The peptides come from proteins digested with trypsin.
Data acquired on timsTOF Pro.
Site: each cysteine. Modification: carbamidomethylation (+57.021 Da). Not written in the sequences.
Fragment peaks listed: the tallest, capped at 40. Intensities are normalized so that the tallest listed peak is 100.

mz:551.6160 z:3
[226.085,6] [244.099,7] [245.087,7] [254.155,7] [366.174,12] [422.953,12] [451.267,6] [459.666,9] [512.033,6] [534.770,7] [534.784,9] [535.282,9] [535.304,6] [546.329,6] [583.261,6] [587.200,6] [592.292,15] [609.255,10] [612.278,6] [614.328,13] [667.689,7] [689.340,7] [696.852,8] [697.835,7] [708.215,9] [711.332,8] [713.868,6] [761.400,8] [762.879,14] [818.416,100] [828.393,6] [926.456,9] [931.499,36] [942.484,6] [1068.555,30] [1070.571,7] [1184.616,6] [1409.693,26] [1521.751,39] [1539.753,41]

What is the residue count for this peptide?
13 residues.

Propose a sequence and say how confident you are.
IENIDHLGFYIYR
Posterior probability: 99%

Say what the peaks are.
366.174: int(IDH) | 451.267: y_3+ | 534.784: y_8++ | 535.282: y_8++ M+1 | 592.292: y_9++ | 614.328: y_4+ | 696.852: y_11-H2O++ | 761.400: y_5+ | 818.416: y_6+ | 931.499: y_7+ | 1068.555: y_8+ | 1521.751: y_12-H2O+ | 1539.753: y_12+

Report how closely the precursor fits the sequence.
Referenced to the computed m/z of 551.6192, the error is -5.8 ppm.

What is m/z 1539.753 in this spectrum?
m/z 1539.753 is y_12+: the last 12 residues (ENIDHLGFYIYR), charge 1+.